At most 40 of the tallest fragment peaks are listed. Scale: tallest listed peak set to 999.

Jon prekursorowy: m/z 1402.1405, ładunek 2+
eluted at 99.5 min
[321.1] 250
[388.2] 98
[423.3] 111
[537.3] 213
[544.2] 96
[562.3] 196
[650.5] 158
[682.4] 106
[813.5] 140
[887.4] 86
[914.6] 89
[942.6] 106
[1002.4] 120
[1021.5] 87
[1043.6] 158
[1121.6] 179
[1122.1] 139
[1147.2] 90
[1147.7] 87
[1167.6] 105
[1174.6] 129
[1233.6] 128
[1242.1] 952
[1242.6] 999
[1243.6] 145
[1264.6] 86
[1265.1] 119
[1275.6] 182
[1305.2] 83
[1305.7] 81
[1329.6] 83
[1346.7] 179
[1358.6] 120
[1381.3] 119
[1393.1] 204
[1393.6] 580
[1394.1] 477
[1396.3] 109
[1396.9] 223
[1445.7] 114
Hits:
  C[Carbamidomethyl]C[Carbamidomethyl]PGSPDIDKLDVATMTEYLNFEK (confidence 99%)
Modifications: carbamidomethylation on C1 and carbamidomethylation on C2 | Calculated monoisotopic mass: 2802.2551 Da | Error: +4.1 ppm | Bonds covered: 16 of 23 | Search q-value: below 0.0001 | Taxon: Homo sapiens | Measured neutral mass: 2802.266 Da | Residues the ladder does not order: P3-S5, P6-I8, K10-L11, E23-K24
Fragment ions:
[321.1] 250 = b2
[388.2] 98 = unknown
[423.3] 111 = y3
[537.3] 213 = y4
[544.2] 96 = b5-H2O
[562.3] 196 = b5
[650.5] 158 = y5
[682.4] 106 = unknown
[813.5] 140 = y6
[887.4] 86 = b8
[914.6] 89 = unknown
[942.6] 106 = y7
[1002.4] 120 = b9
[1021.5] 87 = unknown
[1043.6] 158 = y8
[1121.6] 179 = y19²⁺
[1122.1] 139 = unknown
[1147.2] 90 = unknown
[1147.7] 87 = unknown
[1167.6] 105 = unknown
[1174.6] 129 = y9
[1233.6] 128 = unknown
[1242.1] 952 = y22²⁺
[1242.6] 999 = unknown
[1243.6] 145 = b11
[1264.6] 86 = b22²⁺
[1265.1] 119 = unknown
[1275.6] 182 = y10
[1305.2] 83 = unknown
[1305.7] 81 = unknown
[1329.6] 83 = y11-NH3
[1346.7] 179 = y11
[1358.6] 120 = b12
[1381.3] 119 = unknown
[1393.1] 204 = p-H2O²⁺
[1393.6] 580 = unknown
[1394.1] 477 = p-NH3²⁺
[1396.3] 109 = unknown
[1396.9] 223 = unknown
[1445.7] 114 = y12

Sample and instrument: Taxon: Homo sapiens. Protease: trypsin. Instrument = Orbitrap Fusion Lumos; fragmentation = HCD. Expect fragment mass errors of up to 0.5 m/z.